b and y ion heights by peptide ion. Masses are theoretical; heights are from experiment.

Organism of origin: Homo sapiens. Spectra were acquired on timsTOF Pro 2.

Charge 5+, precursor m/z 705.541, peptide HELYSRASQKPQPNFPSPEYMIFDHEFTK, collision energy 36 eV
267.109	65	b2+
380.193	32	b3+
388.682	35	y6++
462.217	59	y7++
518.759	58	y8++
524.271	18	y4+
536.762	59	b9++
543.256	38	b4+
661.330	25	y5+
713.365	65	b12++
776.357	41	y6+
778.858	44	y12++
786.389	29	b6+
818.913	63	b14++
870.901	54	y14++
892.447	41	b15++
923.426	100	y7+
944.435	53	y15++
944.458	23	b8+
984.490	75	b17++
1036.510	57	y8+
1049.983	34	y17++
1072.517	31	b9+
1097.537	69	b19++
1167.550	32	y9+
1200.612	10	b10+
1330.614	36	y10+
1459.656	29	y11+
1556.709	13	y12+

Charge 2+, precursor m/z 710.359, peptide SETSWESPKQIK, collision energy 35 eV
318.130	100	b3+
405.162	49	b4+
613.403	43	y5+
700.435	50	y6+
720.284	47	b6+
829.478	81	y7+
904.368	84	b8+
1015.557	52	y8+
1032.463	53	b9+
1102.589	48	y9+
1160.522	54	b10+
1203.637	37	y10+
1273.606	31	b11+

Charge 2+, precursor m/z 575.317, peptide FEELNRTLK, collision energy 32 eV
260.197	37	y2+
277.118	62	b2+
406.161	49	b3+
517.346	30	y4+
519.245	8	b4+
631.389	98	y5+
633.288	26	b5+
744.473	51	y6+
789.389	29	b6+
873.515	100	y7+
890.437	29	b7+
1002.558	39	y8+
1003.521	49	b8+

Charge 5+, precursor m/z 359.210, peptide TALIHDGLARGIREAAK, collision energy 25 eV
571.344	70	y11++
574.331	66	y5+
628.857	100	y12++
687.415	38	y6+
697.387	77	y13++
744.436	99	y7+

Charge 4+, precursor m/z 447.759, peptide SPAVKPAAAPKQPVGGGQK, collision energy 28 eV
256.129	14	b3+
275.171	54	y2+
321.682	54	y7++
332.193	36	y3+
355.198	30	b4+
389.214	52	y4+
445.758	51	b10++
446.236	100	y5+
449.759	10	y9++
498.285	38	y10++
545.304	39	y6+
573.835	37	b12++
580.345	3	b6+
642.357	80	y7+
651.382	59	b7+
653.367	44	y14++
717.415	30	y15++
722.420	38	b8+
770.416	24	y8+
793.457	23	b9+
821.457	34	b18++
898.510	40	y9+
995.563	26	y10+
1018.604	19	b11+
1066.600	32	y11+

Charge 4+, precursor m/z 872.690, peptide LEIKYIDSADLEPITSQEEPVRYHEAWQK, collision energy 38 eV
243.134	51	b2+
356.218	44	b3+
438.247	21	b7++
461.251	19	y3+
532.288	25	y4+
574.795	27	b10++
631.337	24	b11++
647.376	5	b5+
661.330	10	y5+
695.859	2	b12++
760.460	20	b6+
851.451	23	b15++
875.487	15	b7+
893.929	24	y14++
944.453	18	y15++
962.519	11	b8+
1000.995	23	y16++
1033.556	23	b9+
1049.521	100	y17++
1114.043	28	y18++
1136.565	23	b20++
1148.583	19	b10+
1170.585	15	y19++
1228.098	23	y20++
1261.667	18	b11+
1390.710	12	b12+
1442.718	20	y11+

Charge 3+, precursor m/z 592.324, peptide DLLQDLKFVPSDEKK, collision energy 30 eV
229.118	45	b2+
275.208	32	y2+
342.202	30	b3+
352.185	100	y6++
404.250	28	y3+
413.737	43	b7++
470.261	55	b4+
519.277	31	y4+
539.301	53	y9++
585.332	29	b10++
606.309	54	y5+
653.356	52	y11++
698.372	39	b6+
703.362	99	y6+
717.385	39	y12++
773.927	82	y13++
802.430	44	y7+
826.467	27	b7+
949.499	24	y8+
973.535	32	b8+
1072.604	10	b9+
1190.678	19	y10+

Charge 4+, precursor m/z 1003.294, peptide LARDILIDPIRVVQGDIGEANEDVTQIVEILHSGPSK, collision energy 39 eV
388.219	84	y4+
475.251	57	y5+
590.340	94	y11++
654.370	100	y12++
704.893	84	y13++
725.394	86	y7+
754.428	96	y14++
888.012	34	b16++
910.536	25	b8+
967.521	31	y9+
1037.586	80	b19++
1066.589	33	y10+
1176.090	64	y22++
1179.673	42	y11+
1301.695	62	b24++
1352.219	59	b25++

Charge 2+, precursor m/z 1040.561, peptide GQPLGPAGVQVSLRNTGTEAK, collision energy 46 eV
283.140	75	b3+
505.262	100	y5+
678.357	49	b8+
777.425	55	b9+
876.453	28	y8+
1175.638	28	y11+
1627.876	15	y16+